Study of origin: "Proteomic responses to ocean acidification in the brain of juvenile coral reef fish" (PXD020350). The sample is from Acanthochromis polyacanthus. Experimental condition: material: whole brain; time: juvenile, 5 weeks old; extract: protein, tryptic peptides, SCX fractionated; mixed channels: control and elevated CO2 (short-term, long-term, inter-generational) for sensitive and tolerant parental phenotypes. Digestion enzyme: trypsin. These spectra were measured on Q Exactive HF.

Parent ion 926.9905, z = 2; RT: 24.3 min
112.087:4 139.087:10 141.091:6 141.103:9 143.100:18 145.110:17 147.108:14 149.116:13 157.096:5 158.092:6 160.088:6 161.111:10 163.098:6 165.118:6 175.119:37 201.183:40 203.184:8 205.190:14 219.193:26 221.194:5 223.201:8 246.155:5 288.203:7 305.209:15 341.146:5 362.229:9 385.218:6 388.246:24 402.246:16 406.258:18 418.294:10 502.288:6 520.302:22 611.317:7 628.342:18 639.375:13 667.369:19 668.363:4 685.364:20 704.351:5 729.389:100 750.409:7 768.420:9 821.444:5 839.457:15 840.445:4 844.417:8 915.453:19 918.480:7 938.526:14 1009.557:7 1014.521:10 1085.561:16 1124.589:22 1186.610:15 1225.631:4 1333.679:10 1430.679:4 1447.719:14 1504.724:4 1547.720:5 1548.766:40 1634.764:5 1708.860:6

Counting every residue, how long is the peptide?
14 residues long.

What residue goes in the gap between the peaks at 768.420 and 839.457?
Gap of 71.037 observed, consistent with residue mass 71.037 for alanine (A).

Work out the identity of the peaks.
imm(R-NH3) at 112.087 | y1-NH3 at 158.092 | y1 at 175.119 | y2 at 288.203 | internal PEN at 341.146 | y3-NH3 at 385.218 | y3 at 402.246 | b1 at 406.258 | b2-H2O at 502.288 | b2 at 520.302 | y5-NH3 at 611.317 | y5 at 628.342 | a3 at 639.375 | b3 at 667.369 | y6 at 729.389 | b4-H2O at 750.409 | b4 at 768.420 | b5-H2O at 821.444 | b5 at 839.457 | y7 at 844.417 | y8 at 915.453 | prec-NH3^2 at 918.480 | b6 at 938.526 | b7 at 1009.557 | y9 at 1014.521 | y10 at 1085.561 | b8 at 1124.589 | y11 at 1186.610 | b9 at 1225.631 | y12 at 1333.679 | y13-NH3 at 1430.679 | y13 at 1447.719

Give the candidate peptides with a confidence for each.
(itraq8)-TNFTAVADTPENLR
Certainty: high

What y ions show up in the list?
y1, y2, y3, y5, y6, y7, y8, y9, y10, y11, y12 and y13.

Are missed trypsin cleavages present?
The peptide contains none.